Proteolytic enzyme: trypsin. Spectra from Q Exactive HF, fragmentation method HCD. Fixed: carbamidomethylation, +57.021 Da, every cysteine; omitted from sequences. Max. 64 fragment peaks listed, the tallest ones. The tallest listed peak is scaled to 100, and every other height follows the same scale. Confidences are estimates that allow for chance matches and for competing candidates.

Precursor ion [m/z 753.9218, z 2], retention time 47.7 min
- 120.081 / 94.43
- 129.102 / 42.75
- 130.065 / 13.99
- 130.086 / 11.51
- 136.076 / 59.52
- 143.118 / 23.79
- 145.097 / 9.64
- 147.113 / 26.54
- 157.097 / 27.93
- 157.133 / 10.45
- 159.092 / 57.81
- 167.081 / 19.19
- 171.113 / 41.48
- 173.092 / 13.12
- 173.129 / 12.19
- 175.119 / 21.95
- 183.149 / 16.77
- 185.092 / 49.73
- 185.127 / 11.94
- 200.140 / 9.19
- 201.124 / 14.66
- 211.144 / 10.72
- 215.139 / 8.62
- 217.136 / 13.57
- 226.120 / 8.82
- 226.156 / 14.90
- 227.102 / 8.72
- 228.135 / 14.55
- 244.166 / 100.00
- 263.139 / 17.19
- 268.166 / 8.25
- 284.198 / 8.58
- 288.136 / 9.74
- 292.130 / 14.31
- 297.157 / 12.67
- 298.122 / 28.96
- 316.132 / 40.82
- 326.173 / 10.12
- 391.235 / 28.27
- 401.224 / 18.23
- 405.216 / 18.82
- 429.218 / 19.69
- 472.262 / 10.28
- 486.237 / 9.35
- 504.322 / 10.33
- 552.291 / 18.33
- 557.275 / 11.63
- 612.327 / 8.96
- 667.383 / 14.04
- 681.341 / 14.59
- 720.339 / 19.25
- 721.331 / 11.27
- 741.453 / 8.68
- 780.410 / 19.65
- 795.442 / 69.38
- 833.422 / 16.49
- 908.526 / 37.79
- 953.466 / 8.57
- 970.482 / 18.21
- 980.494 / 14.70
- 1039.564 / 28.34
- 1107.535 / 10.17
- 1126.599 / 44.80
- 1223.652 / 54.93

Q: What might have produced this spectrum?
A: IGIPSMIGAYLFPK
Posterior probability: 99%

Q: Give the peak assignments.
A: y1 = 147.113, y2 = 244.166, y3 = 391.235, y4 = 504.322, y5 = 667.383, y7 = 795.442, y8 = 908.526, y9 = 1039.564, y10 = 1126.599, y11 = 1223.652, y11++ = 612.327, b2 = 171.113, b3 = 284.198, y1-H2O = 129.102, y1-NH3 = 130.086, y2-H2O = 226.156, a2 = 143.118, internal PS-CO = 157.097, internal PS-H2O = 167.081, internal IP-CO = 183.149, internal PS = 185.092, internal IP = 211.144, internal GIP = 268.166, internal GAY = 292.130, internal PSM-H2O = 298.122, internal PSM = 316.132, internal IGAY = 405.216, internal IPSM = 429.218, internal PSMIG = 486.237, internal PSMIGA = 557.275, Imm-F = 120.081, Imm-Y = 136.076

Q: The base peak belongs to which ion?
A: Identity of m/z 244.166: y2 - the last 2 residues (PK), charge 1+.

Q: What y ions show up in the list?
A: y1, y2, y3, y4, y5, y7, y8, y9, y10 and y11.

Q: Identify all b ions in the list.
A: b2 and b3.

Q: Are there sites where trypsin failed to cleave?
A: Missed cleavages: none.